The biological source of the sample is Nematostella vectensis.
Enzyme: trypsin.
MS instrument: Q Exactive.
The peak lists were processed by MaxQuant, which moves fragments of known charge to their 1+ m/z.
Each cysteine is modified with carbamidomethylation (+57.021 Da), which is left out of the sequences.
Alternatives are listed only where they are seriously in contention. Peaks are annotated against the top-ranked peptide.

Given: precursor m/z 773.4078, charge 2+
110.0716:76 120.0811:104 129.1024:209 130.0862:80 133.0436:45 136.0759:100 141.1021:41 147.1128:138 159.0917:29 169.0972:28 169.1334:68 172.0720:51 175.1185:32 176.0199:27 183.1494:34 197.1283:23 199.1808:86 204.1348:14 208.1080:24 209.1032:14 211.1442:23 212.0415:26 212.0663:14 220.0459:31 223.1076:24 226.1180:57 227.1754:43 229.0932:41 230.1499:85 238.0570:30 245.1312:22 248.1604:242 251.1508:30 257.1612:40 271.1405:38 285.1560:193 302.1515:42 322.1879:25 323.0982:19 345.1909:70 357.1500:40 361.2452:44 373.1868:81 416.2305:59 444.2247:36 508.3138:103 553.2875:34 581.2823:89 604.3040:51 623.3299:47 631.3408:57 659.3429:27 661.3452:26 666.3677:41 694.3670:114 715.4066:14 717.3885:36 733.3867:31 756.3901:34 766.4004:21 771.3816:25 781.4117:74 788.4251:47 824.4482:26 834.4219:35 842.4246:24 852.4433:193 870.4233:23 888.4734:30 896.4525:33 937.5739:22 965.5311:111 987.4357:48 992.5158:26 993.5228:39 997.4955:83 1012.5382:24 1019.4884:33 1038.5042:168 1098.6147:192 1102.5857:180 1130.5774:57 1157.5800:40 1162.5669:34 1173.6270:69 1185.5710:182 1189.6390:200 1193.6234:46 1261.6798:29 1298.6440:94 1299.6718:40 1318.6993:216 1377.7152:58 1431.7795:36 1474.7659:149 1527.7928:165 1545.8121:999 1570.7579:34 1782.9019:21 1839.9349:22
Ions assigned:
147.1128 y1
248.1604 y2
361.2452 y3
508.3138 y4
781.4117 y7
852.4433 y8
965.5311 y9
1102.5857 y10
1173.6270 y11
1377.7152 y13
1474.7659 y14
169.0972 b2
226.1180 b3
373.1868 b4
444.2247 b5
581.2823 b6
694.3670 b7
1038.5042 b11
1185.5710 b12
1298.6440 b13
129.1024 y1-H2O
130.0862 y1-NH3
230.1499 y2-H2O
208.1080 b3-H2O
141.1021 a2
345.1909 a4
416.2305 a5
553.2875 a6
666.3677 a7
1157.5800 a12
1545.8121 parent
302.1515 int PGF
322.1879 int AHL
623.3299 int PGFAHL
110.0716 Imm-H
120.0811 Imm-F
Candidates, best first:
1. APGFAHLAGTDFITK (near certain)
Molecular formula: C72H108N18O20; Monoisotopic mass: 1544.7987 Da; Share of listed intensity explained: 58%; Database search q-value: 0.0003; Protein: Complex I-49kD (NEMVEDRAFT_v1g110807, A7SAD2); Location: 375-389; Measured neutral mass: 1544.801 Da